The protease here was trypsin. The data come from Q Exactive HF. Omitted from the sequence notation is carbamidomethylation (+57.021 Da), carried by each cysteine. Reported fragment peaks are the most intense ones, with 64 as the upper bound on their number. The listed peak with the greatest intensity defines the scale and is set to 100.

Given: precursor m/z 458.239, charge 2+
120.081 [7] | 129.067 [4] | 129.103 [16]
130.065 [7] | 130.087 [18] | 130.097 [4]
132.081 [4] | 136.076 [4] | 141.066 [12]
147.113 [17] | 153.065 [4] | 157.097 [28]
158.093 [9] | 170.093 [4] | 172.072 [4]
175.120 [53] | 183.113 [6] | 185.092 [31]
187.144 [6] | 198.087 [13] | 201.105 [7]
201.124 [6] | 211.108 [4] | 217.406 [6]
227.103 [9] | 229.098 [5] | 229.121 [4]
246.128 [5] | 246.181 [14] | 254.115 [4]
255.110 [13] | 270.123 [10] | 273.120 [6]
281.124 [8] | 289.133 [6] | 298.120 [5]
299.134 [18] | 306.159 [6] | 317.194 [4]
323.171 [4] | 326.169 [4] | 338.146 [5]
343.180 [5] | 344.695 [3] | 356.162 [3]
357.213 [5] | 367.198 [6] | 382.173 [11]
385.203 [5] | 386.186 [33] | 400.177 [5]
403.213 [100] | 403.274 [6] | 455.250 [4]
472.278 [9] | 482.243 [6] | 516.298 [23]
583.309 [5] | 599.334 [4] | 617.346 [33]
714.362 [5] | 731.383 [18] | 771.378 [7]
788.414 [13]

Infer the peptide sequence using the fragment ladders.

Precursor (2+) at m/z 458.239: neutral mass 914.463 Da.

y ions, from the C-terminus, starting at water plus a proton (19.018):
y1 175.120: +156.102 = R
y2 306.159: +131.039 = M
y3 403.213: +97.054 = P
y4 516.298: +113.085 = L/I
y5 617.346: +101.048 = T
y6 731.383: +114.037 = N
y7 788.414: +57.031 = G
What remains between the final y ion and the whole peptide (MH+)? 127.06 = T with the terminal +26.02

b ladder, read from the N-terminal end, beginning with a proton (1.007):
b2 185.092: +184.085 = a gap that may be P + S (this step gives no order)
b3 299.134: +114.042 = N
b4 400.177: +101.043 = T

The peptide comes out as (+26.02)-TGNTLPMR, calculated mass 914.464 Da. Note that the steps do not separate L from I.

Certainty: 85%
Fragment assignments: 175.120 y1; 306.159 y2; 403.213 y3; 516.298 y4; 617.346 y5; 731.383 y6; 788.414 y7; 185.092 b2; 299.134 b3; 400.177 b4; 158.093 y1-NH3; 289.133 y2-NH3; 385.203 y3-H2O; 386.186 y3-NH3; 599.334 y5-H2O; 714.362 y6-NH3; 771.378 y7-NH3; 281.124 b3-H2O; 382.173 b4-H2O; 157.097 a2; 172.072 internal GN; 255.110 internal GNT-H2O; 273.120 internal GNT